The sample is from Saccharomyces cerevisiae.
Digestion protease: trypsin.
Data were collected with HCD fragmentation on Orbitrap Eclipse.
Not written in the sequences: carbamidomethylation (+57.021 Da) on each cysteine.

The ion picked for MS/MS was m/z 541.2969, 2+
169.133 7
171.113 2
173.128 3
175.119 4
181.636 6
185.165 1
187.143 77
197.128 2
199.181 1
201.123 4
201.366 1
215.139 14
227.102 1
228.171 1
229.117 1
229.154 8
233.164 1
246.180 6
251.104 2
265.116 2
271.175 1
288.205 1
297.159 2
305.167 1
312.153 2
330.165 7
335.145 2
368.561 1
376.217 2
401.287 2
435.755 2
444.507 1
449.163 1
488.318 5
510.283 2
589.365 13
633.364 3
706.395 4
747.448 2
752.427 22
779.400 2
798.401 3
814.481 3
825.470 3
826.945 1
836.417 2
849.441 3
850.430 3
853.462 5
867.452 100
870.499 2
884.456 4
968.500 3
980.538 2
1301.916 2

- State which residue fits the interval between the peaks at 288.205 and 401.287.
  The spacing of 113.082 matches leucine or isoleucine (L/I), whose residue mass is 113.084.

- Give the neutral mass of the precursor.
  1080.579 Da, calculated as (m/z − 1.00728) × 2.

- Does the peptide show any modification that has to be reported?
  None.

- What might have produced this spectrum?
    TIDYTSILR	0.99

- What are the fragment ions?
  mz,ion
173.128,internal SI-CO
175.119,y1
187.143,a2
197.128,b2-H2O
201.123,internal SI
215.139,b2
229.117,internal ID
265.116,internal YT
271.175,y2-NH3
288.205,y2
312.153,b3-H2O
330.165,b3
401.287,y3
488.318,y4
589.365,y5
752.427,y6
849.441,y7-H2O
850.430,y7-NH3
867.452,y7
980.538,y8

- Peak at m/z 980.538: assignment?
  The ion y8 gives the peak at m/z 980.538; it corresponds to the last 8 residues (IDYTSILR), charge 1+.

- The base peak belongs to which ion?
  m/z 867.452 corresponds to y7, i.e. the last 7 residues (DYTSILR), charge 1+.